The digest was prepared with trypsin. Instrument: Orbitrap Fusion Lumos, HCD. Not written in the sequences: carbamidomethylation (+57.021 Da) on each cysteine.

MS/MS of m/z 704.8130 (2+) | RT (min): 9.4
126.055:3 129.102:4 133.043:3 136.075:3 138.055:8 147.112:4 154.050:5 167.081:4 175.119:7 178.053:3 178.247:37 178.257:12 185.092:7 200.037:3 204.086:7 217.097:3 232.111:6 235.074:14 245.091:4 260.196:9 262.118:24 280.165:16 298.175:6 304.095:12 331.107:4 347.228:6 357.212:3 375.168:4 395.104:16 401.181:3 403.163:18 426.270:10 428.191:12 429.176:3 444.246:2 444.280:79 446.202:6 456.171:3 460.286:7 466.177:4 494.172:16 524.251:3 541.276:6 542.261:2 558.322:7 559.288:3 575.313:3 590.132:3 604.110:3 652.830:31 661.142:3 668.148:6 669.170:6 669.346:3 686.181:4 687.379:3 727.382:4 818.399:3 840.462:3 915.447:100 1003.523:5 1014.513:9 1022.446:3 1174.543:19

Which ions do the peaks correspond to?
175.119  y1
460.286  y4
575.313  y5
818.399  y7
915.447  y8
1014.513  y9
1174.543  y10
235.074  b2
395.104  b3
494.172  b4
331.107  b3-CH4SO
466.177  a4
456.171  internal-PDQD
133.043  immonium C(cam)

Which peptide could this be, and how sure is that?
SM[Oxidation]CVPDQDTAIR
ID confidence: 99%

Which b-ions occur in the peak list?
b2, b3 and b4.

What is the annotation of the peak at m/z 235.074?
m/z 235.074 represents b2, namely the first 2 residues (SM), charge 1+.

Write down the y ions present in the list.
y1, y4, y5, y7, y8, y9 and y10.

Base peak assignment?
The signal at m/z 915.447 corresponds to y8, namely the last 8 residues (PDQDTAIR), charge 1+.